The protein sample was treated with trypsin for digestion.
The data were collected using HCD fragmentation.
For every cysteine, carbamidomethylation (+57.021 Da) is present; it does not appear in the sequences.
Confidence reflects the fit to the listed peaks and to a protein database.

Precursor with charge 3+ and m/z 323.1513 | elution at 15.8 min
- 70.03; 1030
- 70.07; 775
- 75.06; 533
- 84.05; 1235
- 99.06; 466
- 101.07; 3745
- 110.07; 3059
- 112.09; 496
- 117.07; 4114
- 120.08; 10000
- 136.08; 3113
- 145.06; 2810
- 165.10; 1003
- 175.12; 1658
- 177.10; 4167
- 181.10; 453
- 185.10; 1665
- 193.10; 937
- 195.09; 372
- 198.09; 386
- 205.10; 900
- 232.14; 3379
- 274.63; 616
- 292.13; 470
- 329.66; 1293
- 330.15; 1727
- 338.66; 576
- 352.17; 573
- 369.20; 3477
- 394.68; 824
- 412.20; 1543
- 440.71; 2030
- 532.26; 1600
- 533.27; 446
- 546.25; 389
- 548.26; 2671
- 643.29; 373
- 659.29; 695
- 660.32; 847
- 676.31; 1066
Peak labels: no ion series assigned
Potential peptides: unknown